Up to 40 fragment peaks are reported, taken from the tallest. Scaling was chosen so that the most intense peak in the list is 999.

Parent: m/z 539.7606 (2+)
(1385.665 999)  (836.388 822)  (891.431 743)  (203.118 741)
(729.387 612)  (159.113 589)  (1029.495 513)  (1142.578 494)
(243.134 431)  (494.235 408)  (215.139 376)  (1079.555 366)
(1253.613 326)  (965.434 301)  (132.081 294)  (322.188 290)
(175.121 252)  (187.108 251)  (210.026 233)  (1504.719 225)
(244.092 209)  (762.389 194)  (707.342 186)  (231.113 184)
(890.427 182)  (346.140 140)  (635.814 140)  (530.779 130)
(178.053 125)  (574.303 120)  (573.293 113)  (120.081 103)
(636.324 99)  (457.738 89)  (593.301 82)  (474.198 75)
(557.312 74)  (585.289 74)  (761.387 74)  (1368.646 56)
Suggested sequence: IEENVGDFR, 0.99
Modifications: none; Calculated mass: 1077.5091 Da; Precursor error: -2.3 ppm; Share of listed intensity explained: 28%; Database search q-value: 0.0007; Source protein: Prophage bactoprenol glucosyl transferase homolog (yfdH, P77293); Position in protein: 149-157; Observed mass: 1077.507 Da; Order taken from the database: G6-D7
Fragment ions: y1 175.121; y2 322.188; y4 494.235; y5 593.301; y6 707.342; y7 836.388; y8 965.434; b2 243.134; b5 585.289; a2 215.139; imm F 120.081

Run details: Sample organism: Escherichia coli. The sample: strain: chi1488 (minicell-producing); material: minicells (cell poles); extract: anti-GFP pull-down of MS2-GFP-bound RNA, on-bead tryptic digest. Digestion was done with trypsin. Spectra were acquired on Q Exactive Plus. Multiply charged fragments may be listed at their singly charged m/z, since the data were charge-deconvoluted.